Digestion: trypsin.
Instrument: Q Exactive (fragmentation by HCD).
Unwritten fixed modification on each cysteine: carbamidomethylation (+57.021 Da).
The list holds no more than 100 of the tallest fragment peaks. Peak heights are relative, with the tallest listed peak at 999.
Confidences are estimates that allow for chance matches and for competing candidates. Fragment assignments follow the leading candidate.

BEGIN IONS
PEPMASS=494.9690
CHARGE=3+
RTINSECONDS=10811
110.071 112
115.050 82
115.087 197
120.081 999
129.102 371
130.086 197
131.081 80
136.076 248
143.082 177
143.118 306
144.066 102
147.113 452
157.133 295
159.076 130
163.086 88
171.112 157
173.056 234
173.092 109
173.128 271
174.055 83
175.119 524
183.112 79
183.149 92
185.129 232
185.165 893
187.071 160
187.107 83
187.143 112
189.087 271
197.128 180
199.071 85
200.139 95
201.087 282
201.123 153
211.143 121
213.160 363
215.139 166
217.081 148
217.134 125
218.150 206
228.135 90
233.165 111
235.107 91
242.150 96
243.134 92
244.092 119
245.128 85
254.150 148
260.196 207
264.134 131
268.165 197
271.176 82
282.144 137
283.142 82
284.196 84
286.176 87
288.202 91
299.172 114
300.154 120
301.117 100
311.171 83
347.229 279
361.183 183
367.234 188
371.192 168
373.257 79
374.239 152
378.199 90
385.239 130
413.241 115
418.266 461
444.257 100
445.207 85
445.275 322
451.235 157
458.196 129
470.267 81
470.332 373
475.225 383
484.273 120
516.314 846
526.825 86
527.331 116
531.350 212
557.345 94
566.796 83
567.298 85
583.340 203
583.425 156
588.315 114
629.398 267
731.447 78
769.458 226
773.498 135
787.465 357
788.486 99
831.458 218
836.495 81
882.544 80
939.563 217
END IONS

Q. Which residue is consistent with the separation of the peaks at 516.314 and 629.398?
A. A residue mass of 113.084, that of leucine or isoleucine (L/I), matches the observed gap of 113.084.

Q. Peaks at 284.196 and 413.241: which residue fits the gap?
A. Between the peaks lies a gap of 129.045, matching glutamate (E), for which the residue mass is 129.043.

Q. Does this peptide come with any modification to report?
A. No reportable modification.

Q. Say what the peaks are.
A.
ion	m/z
y1	147.113
y2	218.150
y4	374.239
y5	445.275
y6	516.314
y7	629.398
y9	787.465
b2	213.160
b3	284.196
b4	413.241
b6	583.340
y1-H2O	129.102
y1-NH3	130.086
y2-H2O	200.139
y2-NH3	201.123
y9-H2O	769.458
y10-H2O	882.544
y11-H2O	939.563
y12-H2O^2+	526.825
b9-H2O	836.495
a2	185.165
internal GIG	228.135
internal TIA-H2O	268.165
internal VAE-H2O	282.144
internal TIA	286.176
internal AAGV	299.172
internal VAE	300.154
internal AEIG	371.192

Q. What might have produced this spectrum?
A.
  LVAEIGIGTIAAGVAK	secure, 99%